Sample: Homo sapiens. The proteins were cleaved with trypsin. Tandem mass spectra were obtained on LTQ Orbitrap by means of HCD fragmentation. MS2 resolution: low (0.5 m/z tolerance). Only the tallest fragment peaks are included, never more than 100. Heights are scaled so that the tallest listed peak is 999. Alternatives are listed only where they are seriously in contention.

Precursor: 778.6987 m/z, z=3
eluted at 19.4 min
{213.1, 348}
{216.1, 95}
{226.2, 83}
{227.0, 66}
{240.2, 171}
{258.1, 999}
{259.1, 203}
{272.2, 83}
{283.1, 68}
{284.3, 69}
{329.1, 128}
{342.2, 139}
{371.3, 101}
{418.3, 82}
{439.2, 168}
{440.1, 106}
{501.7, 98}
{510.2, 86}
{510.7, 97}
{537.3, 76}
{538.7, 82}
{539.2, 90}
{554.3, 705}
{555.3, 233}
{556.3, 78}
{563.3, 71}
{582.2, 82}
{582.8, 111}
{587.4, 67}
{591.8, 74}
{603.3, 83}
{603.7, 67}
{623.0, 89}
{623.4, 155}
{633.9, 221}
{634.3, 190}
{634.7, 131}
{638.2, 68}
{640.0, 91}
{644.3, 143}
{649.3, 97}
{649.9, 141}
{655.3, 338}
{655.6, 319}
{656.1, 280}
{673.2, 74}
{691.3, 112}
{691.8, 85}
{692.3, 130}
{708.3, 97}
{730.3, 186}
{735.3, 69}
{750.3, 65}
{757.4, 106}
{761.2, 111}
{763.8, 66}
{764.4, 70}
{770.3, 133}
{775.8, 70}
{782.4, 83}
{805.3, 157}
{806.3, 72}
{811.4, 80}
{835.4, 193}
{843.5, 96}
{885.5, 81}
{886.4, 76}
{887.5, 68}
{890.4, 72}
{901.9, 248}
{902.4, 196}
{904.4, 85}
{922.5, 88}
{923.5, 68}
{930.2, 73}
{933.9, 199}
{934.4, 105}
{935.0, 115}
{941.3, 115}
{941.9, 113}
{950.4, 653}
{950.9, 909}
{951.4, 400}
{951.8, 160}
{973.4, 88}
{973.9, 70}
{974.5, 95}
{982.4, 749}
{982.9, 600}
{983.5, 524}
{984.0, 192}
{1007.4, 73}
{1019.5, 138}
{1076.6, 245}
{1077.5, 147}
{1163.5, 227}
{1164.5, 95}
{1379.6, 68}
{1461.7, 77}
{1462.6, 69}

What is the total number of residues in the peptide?
23 residues.

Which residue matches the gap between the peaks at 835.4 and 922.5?
The gap comes to 87.1. The residue that fits is serine (S), residue mass 87.0.

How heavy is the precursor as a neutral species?
With 1.00728 as the proton mass, (m/z − 1.00728) × 3 = 2333.074 Da.

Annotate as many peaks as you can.
240.2: b3-H2O, 258.1: b3, 272.2: y2, 329.1: y3, 371.3: b4, 418.3: y8++, 538.7: y11++, 554.3: y5, 555.3: y5 13C, 582.8: y12++, 649.3: b13-H2O++ or y19-H2O+++, 655.3: y19+++, 691.3: y6, 750.3: b15++, 763.8: y15++, 835.4: y8, 885.5: y17++, 904.4: y9-H2O, 922.5: y9, 933.9: y18++, 982.4: y19++, 1019.5: y10, 1076.6: y11, 1077.5: y11 13C, 1163.5: y12, 1164.5: y12 13C

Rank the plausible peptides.
SAVLPPEDM[+15.9949]SQSGPSGSHPQGPR
How sure: 0.99

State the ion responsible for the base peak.
The signal at m/z 258.1 is annotated b3: the first 3 residues (SAV), charge 1+.

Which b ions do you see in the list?
b3, b4 and b15.